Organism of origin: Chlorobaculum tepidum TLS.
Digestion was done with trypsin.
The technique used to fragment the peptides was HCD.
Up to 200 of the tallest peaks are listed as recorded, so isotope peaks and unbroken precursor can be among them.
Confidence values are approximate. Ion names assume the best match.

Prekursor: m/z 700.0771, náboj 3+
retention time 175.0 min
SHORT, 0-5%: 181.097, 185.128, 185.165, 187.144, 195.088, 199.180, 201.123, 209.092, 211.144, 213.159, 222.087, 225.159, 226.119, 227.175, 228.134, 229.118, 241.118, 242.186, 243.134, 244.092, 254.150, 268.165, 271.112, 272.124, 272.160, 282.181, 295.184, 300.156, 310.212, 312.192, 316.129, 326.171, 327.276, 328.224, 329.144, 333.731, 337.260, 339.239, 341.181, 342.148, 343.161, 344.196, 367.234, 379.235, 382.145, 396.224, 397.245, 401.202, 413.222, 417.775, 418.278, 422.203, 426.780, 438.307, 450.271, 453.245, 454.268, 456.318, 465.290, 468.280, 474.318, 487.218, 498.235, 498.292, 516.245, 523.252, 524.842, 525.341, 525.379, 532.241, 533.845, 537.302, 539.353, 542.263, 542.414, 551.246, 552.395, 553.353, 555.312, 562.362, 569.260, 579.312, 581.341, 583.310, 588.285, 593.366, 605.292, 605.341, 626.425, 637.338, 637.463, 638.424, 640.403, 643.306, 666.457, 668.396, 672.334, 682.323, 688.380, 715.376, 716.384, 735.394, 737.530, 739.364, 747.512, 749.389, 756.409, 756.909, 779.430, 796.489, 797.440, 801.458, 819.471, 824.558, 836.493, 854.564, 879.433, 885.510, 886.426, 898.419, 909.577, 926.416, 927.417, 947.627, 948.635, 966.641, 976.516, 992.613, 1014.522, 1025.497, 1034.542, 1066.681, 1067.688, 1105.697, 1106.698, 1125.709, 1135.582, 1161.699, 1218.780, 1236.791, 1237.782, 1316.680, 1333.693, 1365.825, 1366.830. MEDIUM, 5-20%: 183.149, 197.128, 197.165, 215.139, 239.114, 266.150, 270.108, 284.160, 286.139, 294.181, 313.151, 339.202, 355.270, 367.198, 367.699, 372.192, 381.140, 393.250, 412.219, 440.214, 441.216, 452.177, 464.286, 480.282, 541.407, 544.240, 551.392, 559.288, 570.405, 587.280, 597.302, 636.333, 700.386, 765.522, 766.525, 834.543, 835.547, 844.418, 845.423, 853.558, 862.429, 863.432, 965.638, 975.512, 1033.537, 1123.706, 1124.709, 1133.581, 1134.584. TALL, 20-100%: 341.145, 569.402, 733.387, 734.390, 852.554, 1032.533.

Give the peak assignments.
294.181 → y2 +FK
393.250 → y3 +V
197.128 → y3^2
464.286 → y4 +A
579.312 → y5 +D
636.333 → y6 +G
733.387 → y7 +P
367.198 → y7^2
862.429 → y8 +E
975.512 → y9 +L
1032.533 → y10 +G
1133.581 → y11 +T
1333.693 → y13 +SL
242.186 → b2 +KI
355.270 → b3 +I
456.318 → b4 +T
569.402 → b5 +L
666.457 → b6 +P
333.731 → b6^2
765.522 → b7 +V
852.554 → b8 +S
426.780 → b8^2
965.638 → b9 +L
1066.681 → b10 +T
533.845 → b10^2
1123.706 → b11 +G
562.362 → b11^2
1236.791 → b12 +L
1365.825 → b13 +E
715.376 → y7-H2O
844.418 → y8-H2O
1014.522 → y10-H2O
1316.680 → y13-NH3
756.409 → y15-H2O^2
225.159 → b2-NH3
337.260 → b3-H2O
438.307 → b4-H2O
551.392 → b5-H2O
747.512 → b7-H2O
834.543 → b8-H2O
417.775 → b8-H2O^2
947.627 → b9-H2O
474.318 → b9-H2O^2
524.842 → b10-H2O^2
1105.697 → b11-H2O
553.353 → b11-H2O^2
1218.780 → b12-H2O
327.276 → a3
541.407 → a5
737.530 → a7
824.558 → a8
183.149 → LP-CO internal
187.144 → IT-CO internal
199.180 → II-CO internal
201.123 → SL internal
211.144 → LP internal
215.139 → IT internal
227.175 → II internal
243.134 → LE internal
244.092 → GDA internal
254.150 → LTG-H2O internal
266.150 → PVS-H2O internal
270.108 → PGD internal
272.160 → LTG internal
284.160 → PVS internal
286.139 → DAV internal
300.156 → GLE internal
310.212 → LPV internal
312.192 → TLP internal
328.224 → IIT internal
341.145 → PGDA internal
343.161 → GDAV internal
397.245 → LPVS internal
401.202 → TGLE internal
440.214 → PGDAV internal
498.292 → PVSLT internal
555.312 → PVSLTG internal
587.280 → PGDAVF internal
271.112 → PGD internal isotope
295.184 → y2 isotope
342.148 → PGDA internal isotope
367.699 → y7^2 isotope
418.278 → b8-H2O^2 isotope
441.216 → PGDAV internal isotope
465.290 → y4 isotope
525.341 → b10-H2O^2 isotope
542.414 → a5 isotope
552.395 → b5-H2O isotope
570.405 → b5 isotope
588.285 → PGDAVF internal isotope
637.338 → y6 isotope
716.384 → y7-H2O isotope
734.390 → y7 isotope
735.394 → y7 2nd isotope
756.909 → y15-H2O^2 isotope
766.525 → b7 isotope
835.547 → b8-H2O isotope
845.423 → y8-H2O isotope
853.558 → b8 isotope
854.564 → b8 2nd isotope
863.432 → y8 isotope
948.635 → b9-H2O isotope
966.641 → b9 isotope
976.516 → y9 isotope
1033.537 → y10 isotope
1034.542 → y10 2nd isotope
1067.688 → b10 isotope
1106.698 → b11-H2O isotope
1124.709 → b11 isotope
1125.709 → b11 2nd isotope
1134.584 → y11 isotope
1135.582 → y11 2nd isotope
1366.830 → b13 isotope

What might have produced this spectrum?
  KIITLPVSLTGLEPGDAVFK: 0.99

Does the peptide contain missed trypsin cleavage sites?
The enzyme failed to cut after K1, giving a count of 1.

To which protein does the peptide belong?
Putative arsenical pump-driving ATPase (CT1945, Q46366), residues 361 to 380.

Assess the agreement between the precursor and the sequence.
Expected m/z 700.0768; deviation +0.4 ppm.